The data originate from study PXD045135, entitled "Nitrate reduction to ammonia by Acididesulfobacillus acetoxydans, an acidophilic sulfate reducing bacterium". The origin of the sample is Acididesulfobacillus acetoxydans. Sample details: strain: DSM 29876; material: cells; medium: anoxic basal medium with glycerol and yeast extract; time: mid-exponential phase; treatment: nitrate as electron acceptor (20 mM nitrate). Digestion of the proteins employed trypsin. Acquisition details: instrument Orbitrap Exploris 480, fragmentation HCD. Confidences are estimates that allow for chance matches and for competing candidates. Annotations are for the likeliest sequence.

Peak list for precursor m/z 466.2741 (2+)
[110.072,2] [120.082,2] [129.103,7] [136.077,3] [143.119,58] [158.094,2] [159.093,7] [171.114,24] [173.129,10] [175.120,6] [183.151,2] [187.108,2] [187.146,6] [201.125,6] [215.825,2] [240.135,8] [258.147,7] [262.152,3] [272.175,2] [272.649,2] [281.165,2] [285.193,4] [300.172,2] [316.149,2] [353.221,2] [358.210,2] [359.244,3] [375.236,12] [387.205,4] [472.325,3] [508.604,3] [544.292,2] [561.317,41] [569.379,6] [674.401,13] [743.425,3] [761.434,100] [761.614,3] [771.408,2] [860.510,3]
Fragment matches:
* 175.120 = y1
* 262.152 = y2
* 375.236 = y3
* 561.317 = y4
* 281.165 = y4^2
* 674.401 = y5
* 761.434 = y6
* 860.510 = y7
* 171.114 = b2
* 258.147 = b3
* 158.094 = y1-NH3
* 358.210 = y3-NH3
* 544.292 = y4-NH3
* 272.649 = y4-NH3^2
* 743.425 = y6-H2O
* 240.135 = b3-H2O
* 353.221 = b4-H2O
* 143.119 = a2
* 173.129 = internal SL-CO
* 187.108 = internal VS
* 201.125 = internal SL
* 272.175 = internal LW-CO
* 300.172 = internal LW
* 387.205 = internal SLW
* 159.093 = imm(W)
Possible sequences:
- AVSLWLSR: firm
Mass error: +5.3 ppm | Share of listed intensity explained: 87% | Bonds covered: 7 of 7 | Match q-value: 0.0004 | Observed mass: 930.534 Da | Residues the ladder does not order: none